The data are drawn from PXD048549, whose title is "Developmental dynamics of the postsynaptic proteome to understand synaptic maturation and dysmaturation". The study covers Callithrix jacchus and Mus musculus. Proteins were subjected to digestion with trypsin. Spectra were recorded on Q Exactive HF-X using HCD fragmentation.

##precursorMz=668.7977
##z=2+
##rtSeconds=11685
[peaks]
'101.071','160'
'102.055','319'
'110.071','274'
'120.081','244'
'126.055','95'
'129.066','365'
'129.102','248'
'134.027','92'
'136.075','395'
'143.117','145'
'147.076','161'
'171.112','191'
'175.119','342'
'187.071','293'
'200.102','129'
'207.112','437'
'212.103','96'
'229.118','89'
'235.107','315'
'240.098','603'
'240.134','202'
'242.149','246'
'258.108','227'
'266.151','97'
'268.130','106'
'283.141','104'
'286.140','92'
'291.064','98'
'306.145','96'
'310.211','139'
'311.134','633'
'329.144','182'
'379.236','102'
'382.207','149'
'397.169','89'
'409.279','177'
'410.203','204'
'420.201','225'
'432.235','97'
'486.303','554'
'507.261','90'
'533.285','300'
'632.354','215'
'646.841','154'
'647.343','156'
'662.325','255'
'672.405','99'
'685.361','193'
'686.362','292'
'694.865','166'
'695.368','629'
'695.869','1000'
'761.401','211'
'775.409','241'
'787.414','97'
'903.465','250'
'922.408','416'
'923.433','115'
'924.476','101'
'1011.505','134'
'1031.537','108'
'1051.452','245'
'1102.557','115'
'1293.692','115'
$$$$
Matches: {"EGVEC(cm)EVINMR": "99%"}
Formula: C53H89N15O21S2 | Mass error: +0.7 ppm | Share of listed intensity explained: 20% | Bonds covered: 8 of 10 | Precursor neutral mass: 1335.581 Da
Identified fragments: a1 (102.055), y1 (175.119), b2 (187.071), b3-H2O (268.130), b3 (286.140), b4-H2O (397.169), y3 (420.201), y4 (533.285), y5 (632.354), y6 (761.401), y7 (922.408), y8 (1051.452)
Probable second peptide in the scan: AYAQQLTEWAR (2+, m/z 668.84): b2 (235.107), b3 (306.145), y3 (432.235), y5 (662.325), y6 (775.409), y7 (903.465), y9 (1102.557)